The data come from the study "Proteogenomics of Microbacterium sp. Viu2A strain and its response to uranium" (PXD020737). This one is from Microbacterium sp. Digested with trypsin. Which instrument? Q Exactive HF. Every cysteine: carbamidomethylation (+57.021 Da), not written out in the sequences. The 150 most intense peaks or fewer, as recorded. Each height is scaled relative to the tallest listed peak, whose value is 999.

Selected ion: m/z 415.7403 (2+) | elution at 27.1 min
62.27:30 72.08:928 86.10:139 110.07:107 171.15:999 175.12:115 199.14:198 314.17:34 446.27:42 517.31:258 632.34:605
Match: VVDAGTLR (confidence 99%)
Modifications: none
Formula: C35H63N11O12
Monoisotopic mass: 829.4658 Da
Matched intensity: 96%
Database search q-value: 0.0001
Residues the ladder does not order: G5-L7
Peak identities: 72.08 is Imm-V, 86.10 is Imm-L/I, 171.15 is a2, 175.12 is y1, 199.14 is b2, 314.17 is b3, 446.27 is y4, 517.31 is y5, 632.34 is y6